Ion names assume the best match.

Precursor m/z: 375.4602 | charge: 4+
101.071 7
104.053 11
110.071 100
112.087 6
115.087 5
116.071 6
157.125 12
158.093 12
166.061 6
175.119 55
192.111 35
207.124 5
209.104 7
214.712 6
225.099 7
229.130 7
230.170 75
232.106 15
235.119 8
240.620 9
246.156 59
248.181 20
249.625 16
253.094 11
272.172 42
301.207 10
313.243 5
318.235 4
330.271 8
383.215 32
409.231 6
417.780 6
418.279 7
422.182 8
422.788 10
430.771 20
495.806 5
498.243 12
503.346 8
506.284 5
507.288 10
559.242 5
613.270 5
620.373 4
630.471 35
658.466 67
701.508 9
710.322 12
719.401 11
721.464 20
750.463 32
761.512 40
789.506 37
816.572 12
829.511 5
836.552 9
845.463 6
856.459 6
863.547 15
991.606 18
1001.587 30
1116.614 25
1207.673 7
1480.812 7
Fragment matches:
175.119 → y1 +R
246.156 → y2 +A
383.215 → y3 +H
192.111 → y3^2
498.243 → y4 +D
249.625 → y4^2
613.270 → y5 +D
710.322 → y6 +P
301.207 → b1 +(tmt)-A
658.466 → b2 +K(tmt)
789.506 → b3 +M
1001.587 → b5 +PD
1116.614 → b6 +D
158.093 → y1-NH3
229.130 → y2-NH3
240.620 → y4-H2O^2
630.471 → a2
761.512 → a3
209.104 → int(HA)
225.099 → int(DH-CO)
253.094 → int(DH)
104.053 → immonium M
110.071 → immonium H
112.087 → immonium R-NH3
230.170 → intact tag
Matches:
- (tmt)-AK(tmt)MPDDHAR, firm, 99%
Modified residues: a TMT 6/10/11-plex tag on the N-terminus and a TMT 6/10/11-plex tag on K2
Molecular formula: C58[13C]8H109N17[15N]2O18S
Calculated mass: 1497.8128 Da
Precursor mass error: -0.7 ppm
Share of listed intensity explained: 64%
Protein: Tetratricopeptide repeat protein 17 (TTC17, Q96AE7)
Position in protein: 578-586
Taxon: Homo sapiens
Stretches of unproven order: none

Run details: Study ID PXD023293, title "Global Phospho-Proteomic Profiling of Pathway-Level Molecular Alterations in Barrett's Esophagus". The sample was sourced from Homo sapiens. Experimental condition: material: esophageal biopsy; multiplexed: Barrett's esophagus, paired adjacent normal and non-Barrett's control biopsies. enzyme=trypsin. Acquisition instrument: Q Exactive HF-X. Peaks come from MaxQuant's processed lists, in which most multiply charged fragments are given as 1+.